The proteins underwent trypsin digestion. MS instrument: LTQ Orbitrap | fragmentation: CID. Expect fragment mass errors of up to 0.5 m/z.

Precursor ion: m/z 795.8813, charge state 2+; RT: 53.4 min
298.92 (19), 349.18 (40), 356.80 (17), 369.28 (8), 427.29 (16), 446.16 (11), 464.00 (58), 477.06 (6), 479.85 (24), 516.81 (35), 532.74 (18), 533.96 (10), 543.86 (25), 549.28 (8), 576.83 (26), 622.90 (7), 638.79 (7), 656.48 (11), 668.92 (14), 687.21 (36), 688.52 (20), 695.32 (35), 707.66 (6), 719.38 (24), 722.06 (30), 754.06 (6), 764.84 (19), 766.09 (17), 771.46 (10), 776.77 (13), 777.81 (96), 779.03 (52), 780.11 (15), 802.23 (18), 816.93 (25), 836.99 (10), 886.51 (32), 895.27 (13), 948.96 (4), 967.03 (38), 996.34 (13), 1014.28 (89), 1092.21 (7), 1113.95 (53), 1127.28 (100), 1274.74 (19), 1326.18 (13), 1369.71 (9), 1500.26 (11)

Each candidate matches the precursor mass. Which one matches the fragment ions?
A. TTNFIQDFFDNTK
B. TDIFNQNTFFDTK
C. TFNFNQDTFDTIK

It's A: TTNFIQDFFDNTK. b and y ion matches: 10 for A, 2 for B and 2 for C.

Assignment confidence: secure
What each peak is: 477.06 -> y4; 886.51 -> y7; 1014.28 -> y8; 1127.28 -> y9; 695.32 -> y11++; 464.00 -> b4; 967.03 -> b8; 754.06 -> y6-NH3; 996.34 -> y8-H2O; 298.92 -> b3-H2O; 446.16 -> b4-H2O; 687.21 -> b6-H2O; 802.23 -> b7-H2O; 549.28 -> a5